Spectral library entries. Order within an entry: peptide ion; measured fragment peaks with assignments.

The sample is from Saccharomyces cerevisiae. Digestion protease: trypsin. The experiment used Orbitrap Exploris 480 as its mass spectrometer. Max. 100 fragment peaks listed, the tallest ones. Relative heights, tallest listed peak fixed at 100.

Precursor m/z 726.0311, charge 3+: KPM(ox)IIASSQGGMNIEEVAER
139.346 20
175.120 36 y1
200.140 21
246.089 27 internal-MN
302.339 65
302.379 34
375.201 35 y3
404.726 26
474.267 41 y4
599.376 24
603.309 57 y5
670.399 31 b6
732.355 100 y6
845.430 48 y7
850.426 31
959.481 62 y8
961.502 24
1147.547 29 y10
1204.554 28 y11
Confidence: 99%

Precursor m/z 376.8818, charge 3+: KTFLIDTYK
120.082 58 Imm-F
129.103 74 y1-H2O
130.086 27 y1-NH3
136.076 79 Imm-Y
147.113 65 y1
153.950 15
213.577 54
217.083 18 internal-DT
230.153 18 b2
231.150 25
249.124 20 internal-TF
302.349 32
302.384 14
310.177 29 y2
315.182 26
333.195 21
358.888 23
411.224 39 y3
446.275 29
472.289 22 b4-H2O
490.300 65 b4
508.243 25 y4-H2O
526.251 100 y4
639.337 27 y5
Confidence: 99%